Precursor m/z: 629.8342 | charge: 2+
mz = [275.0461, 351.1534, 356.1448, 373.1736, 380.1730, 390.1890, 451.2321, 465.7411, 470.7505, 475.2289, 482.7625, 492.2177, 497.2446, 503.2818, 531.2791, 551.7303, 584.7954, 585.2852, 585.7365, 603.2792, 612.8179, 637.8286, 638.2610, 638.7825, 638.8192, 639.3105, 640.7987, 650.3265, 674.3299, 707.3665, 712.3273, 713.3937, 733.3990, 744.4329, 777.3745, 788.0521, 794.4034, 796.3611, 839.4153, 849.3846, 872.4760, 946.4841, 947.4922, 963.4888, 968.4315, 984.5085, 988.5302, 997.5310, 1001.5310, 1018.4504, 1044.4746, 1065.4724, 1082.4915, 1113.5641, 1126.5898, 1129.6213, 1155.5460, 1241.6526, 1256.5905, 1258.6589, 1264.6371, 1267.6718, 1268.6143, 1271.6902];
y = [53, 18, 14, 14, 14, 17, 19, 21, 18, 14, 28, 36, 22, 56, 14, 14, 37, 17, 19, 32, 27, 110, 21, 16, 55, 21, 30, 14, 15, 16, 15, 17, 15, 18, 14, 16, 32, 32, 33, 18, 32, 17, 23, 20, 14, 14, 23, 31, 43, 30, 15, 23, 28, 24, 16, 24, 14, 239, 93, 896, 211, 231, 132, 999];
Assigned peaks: 373.17: y3-NH3+, 497.24: b4-H2O+, 503.28: y4+, 744.43: y6+, 872.48: y7+, 984.51: y8-NH3+, 997.53: b8+, 1001.53: y8+, 1129.62: y9+, 1258.66: precursor+
Suggested sequence: EKEQQLLQDK (prob. 0.90)
Modifications: none
Elemental formula: C53H91N15O20
Monoisotopic mass: 1257.6565 Da
Precursor mass error: -2.1 ppm
Cleavages seen: 6 of 9
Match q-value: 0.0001
Residues the ladder does not order: Q5-L6, L7-Q8, D9-K10

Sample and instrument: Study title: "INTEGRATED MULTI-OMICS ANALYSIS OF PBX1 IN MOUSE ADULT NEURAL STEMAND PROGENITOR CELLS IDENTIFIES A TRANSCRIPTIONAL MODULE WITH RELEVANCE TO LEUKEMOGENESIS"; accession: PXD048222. Source species: Mus musculus. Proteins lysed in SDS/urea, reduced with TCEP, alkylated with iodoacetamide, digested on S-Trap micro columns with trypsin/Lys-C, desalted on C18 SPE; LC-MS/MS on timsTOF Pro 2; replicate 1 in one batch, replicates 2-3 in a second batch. Digestion protease: trypsin. The instrument used was timsTOF Pro 2. The software merged each recognised isotope cluster into one peak at charge 1.